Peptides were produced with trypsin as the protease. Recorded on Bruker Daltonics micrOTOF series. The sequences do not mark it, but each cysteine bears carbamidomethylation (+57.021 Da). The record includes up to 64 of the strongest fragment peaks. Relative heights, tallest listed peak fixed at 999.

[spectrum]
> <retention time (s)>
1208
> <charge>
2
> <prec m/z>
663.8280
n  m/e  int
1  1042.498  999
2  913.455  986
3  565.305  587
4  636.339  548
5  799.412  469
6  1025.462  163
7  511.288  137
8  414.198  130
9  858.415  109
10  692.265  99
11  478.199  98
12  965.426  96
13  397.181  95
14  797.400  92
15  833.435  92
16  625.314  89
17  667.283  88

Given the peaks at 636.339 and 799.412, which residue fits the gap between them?
With a residue mass of 163.063, tyrosine (Y) matches the gap of 163.073.

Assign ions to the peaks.
414.198 is b4, 565.305 is y4, 636.339 is y5, 799.412 is y6, 913.455 is y7, 1025.462 is y8-NH3, 1042.498 is y8

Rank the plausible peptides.
1. NGLENYAYNLR 0.99

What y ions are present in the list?
y4, y5, y6, y7 and y8.

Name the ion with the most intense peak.
The identity of the m/z 1042.498 peak is y8: the last 8 residues (ENYAYNLR), charge 1+.

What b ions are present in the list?
b4.